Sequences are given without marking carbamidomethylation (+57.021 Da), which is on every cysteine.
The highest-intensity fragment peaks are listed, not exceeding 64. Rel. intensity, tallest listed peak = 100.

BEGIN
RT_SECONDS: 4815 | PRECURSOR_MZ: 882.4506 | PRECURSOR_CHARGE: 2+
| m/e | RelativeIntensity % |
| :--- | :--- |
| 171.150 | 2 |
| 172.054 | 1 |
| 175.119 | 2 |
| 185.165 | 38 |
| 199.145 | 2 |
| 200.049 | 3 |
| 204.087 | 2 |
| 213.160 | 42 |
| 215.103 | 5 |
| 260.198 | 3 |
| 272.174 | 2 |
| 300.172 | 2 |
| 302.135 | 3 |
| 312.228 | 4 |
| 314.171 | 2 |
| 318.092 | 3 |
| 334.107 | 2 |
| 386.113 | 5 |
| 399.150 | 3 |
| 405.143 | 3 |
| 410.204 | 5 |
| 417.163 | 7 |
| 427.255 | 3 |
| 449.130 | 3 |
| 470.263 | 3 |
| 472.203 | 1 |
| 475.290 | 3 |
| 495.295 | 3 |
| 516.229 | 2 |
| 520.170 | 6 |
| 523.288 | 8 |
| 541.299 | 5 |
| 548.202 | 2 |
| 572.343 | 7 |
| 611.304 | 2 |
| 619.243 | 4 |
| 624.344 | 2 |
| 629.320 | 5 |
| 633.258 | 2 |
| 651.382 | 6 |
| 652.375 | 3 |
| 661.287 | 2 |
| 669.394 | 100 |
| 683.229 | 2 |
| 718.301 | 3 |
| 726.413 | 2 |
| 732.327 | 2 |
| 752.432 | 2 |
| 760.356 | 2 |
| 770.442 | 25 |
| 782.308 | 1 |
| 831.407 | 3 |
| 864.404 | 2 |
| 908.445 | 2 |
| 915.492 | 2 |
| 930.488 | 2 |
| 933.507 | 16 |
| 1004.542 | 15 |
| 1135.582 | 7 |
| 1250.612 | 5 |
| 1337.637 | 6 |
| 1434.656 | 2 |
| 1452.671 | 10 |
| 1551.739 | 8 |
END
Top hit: IVVDSDMAYTPPSQIK 99%
PTMs: none
Chemical formula: C78H126N18O26S
Calculated monoisotopic mass: 1762.8811 Da
Precursor mass error: +3.1 ppm
Explained intensity: 82%
Cleavages seen: 12 of 15
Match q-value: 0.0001
Protein: Mitochondrial cardiolipin hydrolase (A0A8R1WPB5)
Taxon: Bombyx mori
Residues whose order the peaks leave open: I1-V2, S13-Q14, I15-K16
Peaks accounted for:
mz,ion
260.198,y2+
475.290,y4+
572.343,y5+
669.394,y6+
770.442,y7+
933.507,y8+
1004.542,y9+
1135.582,y10+
1250.612,y11+
1337.637,y12+
1452.671,y13+
1551.739,y14+
213.160,b2+
312.228,b3+
427.255,b4+
629.320,b6+
760.356,b7+
651.382,y6-H2O+
752.432,y7-H2O+
915.492,y8-H2O+
1434.656,y13-H2O+
611.304,b6-H2O+
185.165,a2+
171.150,VV-CO internal
199.145,VV internal
215.103,VD internal
302.135,VDS internal
314.171,VVD internal
318.092,DSD internal
334.107,SDM internal
405.143,SDMA internal
410.204,PPSQ internal
417.163,VDSD internal
523.288,PPSQI internal

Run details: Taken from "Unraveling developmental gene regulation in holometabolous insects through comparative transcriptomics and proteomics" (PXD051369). Sample source (organism): Bombyx mori. Sample details: material: whole animal; time: egg, freshly laid (white); stage: egg. Proteins were cut into peptides with trypsin. Fragmentation: HCD; instrument: Orbitrap Exploris 480.